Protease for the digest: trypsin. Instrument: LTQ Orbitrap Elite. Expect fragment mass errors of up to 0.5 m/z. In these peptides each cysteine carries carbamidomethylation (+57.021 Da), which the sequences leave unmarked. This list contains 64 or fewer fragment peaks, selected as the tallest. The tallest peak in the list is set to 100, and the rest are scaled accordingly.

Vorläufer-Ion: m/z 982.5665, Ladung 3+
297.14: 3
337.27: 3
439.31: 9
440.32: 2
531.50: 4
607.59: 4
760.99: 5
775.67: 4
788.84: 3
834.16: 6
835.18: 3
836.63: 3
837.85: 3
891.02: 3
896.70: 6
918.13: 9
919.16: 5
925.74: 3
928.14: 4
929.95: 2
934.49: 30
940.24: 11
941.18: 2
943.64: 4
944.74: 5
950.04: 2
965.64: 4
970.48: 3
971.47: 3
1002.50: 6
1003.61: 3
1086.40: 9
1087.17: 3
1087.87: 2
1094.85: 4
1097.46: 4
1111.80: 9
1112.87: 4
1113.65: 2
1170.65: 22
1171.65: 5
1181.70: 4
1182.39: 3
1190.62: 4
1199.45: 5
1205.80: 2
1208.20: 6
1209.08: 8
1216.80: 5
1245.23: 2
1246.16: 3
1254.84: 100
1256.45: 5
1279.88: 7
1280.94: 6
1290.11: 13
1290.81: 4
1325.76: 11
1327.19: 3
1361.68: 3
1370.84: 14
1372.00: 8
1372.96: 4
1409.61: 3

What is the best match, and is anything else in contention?
KPAAAPAPAPAPAPAPAKPKEEKIDLSAIK, probability 0.99

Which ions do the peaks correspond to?
531.50 y5, 1370.84 y12, 834.16 y15^2+, 918.13 y17^2+, 1086.40 y21^2+, 1170.65 y23^2+, 1205.80 y24^2+, 1290.11 y26^2+, 1409.61 y29^2+, 940.24 y29^3+, 297.14 b3, 439.31 b5, 607.59 b7, 775.67 b9, 943.64 b11, 1111.80 b13, 1279.88 b15, 965.64 b21^2+, 440.32 b5 13C, 1112.87 b13 13C, 1280.94 b15 13C, 1372.00 y12 13C

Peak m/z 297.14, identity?
The peak at m/z 297.14 is assigned to b3, which represents the first 3 residues (KPA), charge 1+.

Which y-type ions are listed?
y5, y12, y15, y17, y21, y23, y24, y26 and y29.